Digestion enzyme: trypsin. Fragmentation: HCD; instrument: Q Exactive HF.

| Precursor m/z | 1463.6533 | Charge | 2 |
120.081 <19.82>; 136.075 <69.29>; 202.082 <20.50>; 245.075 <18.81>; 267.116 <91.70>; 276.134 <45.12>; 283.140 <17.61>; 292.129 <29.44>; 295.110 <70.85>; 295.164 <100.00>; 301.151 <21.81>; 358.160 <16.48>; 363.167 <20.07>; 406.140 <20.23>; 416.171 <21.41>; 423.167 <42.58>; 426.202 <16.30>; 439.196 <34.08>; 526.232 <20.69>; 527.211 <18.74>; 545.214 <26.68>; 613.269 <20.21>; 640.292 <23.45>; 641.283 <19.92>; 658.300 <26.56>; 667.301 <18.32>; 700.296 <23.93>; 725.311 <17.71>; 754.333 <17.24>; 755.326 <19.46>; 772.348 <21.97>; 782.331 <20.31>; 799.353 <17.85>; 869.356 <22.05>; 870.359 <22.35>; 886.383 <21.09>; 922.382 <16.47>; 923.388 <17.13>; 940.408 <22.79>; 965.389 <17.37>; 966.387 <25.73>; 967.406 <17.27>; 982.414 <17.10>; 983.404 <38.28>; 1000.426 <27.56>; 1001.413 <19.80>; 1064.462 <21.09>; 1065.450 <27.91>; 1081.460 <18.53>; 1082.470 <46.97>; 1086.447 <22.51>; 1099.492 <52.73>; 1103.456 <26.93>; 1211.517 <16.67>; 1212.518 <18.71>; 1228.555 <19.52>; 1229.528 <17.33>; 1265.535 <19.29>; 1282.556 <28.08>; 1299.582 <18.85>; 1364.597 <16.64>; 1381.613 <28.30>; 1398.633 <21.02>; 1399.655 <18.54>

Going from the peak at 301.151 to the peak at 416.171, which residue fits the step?
Delta = 115.020; match: aspartate (D) (residue mass 115.027).

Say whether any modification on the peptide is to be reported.
None to report.

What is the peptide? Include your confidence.
NSVDELNNNVEAVSQTSSSSFQYMYL - 99%

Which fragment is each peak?
120.081 is Imm-F | 136.075 is Imm-Y | 202.082 is b2 | 245.075 is int DE | 267.116 is int YM-CO | 276.134 is int FQ | 283.140 is b3-H2O | 292.129 is int QY | 295.110 is int YM | 295.164 is y2 | 301.151 is b3 | 358.160 is int DEL | 363.167 is int SFQ | 416.171 is b4 | 423.167 is int QYM | 426.202 is y3 | 439.196 is int FQY | 527.211 is b5-H2O | 545.214 is b5 | 640.292 is b6-H2O | 641.283 is b6-NH3 | 658.300 is b6 | 700.296 is y5-NH3 | 754.333 is b7-H2O | 755.326 is b7-NH3 | 772.348 is b7 | 869.356 is b8-NH3 | 870.359 is b8-NH3 isotope | 886.383 is b8 | 982.414 is b9-H2O | 983.404 is b9-NH3 | 1000.426 is b9 | 1082.470 is b10-NH3 | 1099.492 is b10 | 1211.517 is b11-NH3 | 1212.518 is y10 | 1228.555 is b11 | 1282.556 is b12-NH3 | 1299.582 is b12 | 1381.613 is b13-NH3 | 1398.633 is b13

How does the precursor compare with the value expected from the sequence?
From the calculated m/z, 1463.6560, an error of -1.8 ppm follows.

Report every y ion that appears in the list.
y2, y3 and y10.